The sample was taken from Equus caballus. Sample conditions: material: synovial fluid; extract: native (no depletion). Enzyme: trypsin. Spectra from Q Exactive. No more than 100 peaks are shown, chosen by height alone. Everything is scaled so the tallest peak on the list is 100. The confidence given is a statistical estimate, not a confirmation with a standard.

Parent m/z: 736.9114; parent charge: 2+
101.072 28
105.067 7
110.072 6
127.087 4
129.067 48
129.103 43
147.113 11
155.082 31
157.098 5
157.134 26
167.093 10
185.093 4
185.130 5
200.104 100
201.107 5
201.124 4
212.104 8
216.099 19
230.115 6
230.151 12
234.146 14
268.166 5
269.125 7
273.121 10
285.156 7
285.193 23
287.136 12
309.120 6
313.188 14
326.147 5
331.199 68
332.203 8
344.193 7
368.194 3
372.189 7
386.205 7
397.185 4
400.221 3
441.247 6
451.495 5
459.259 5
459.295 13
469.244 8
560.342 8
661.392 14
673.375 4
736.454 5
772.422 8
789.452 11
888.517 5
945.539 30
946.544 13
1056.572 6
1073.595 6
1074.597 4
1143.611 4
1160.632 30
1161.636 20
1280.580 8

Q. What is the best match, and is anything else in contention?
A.
  GAAISQGVQTTKPSK [0.99]

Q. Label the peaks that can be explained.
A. 101.072 [a2], 129.067 [b2], 129.103 [y1-H2O], 147.113 [y1], 157.098 [internal GV], 157.134 [internal AI-CO], 185.093 [internal PS], 185.130 [internal AI], 200.104 [b3], 201.107 [b3 13C], 201.124 [internal IS], 212.104 [internal QT-H2O], 216.099 [internal SQ], 230.115 [internal QT], 230.151 [internal TK], 234.146 [y2], 273.121 [internal SQG], 285.156 [internal QGV], 285.193 [a4], 313.188 [b4], 331.199 [y3], 332.203 [y3 13C], 372.189 [internal SQGV], 386.205 [internal ISQG], 400.221 [b5], 459.259 [internal QTTK], 459.295 [y4], 560.342 [y5], 661.392 [y6], 772.422 [y7-NH3], 789.452 [y7], 888.517 [y8], 945.539 [y9], 946.544 [y9 13C], 1056.572 [y10-NH3], 1073.595 [y10], 1074.597 [y10 13C], 1143.611 [y11-NH3], 1160.632 [y11], 1161.636 [y11 13C]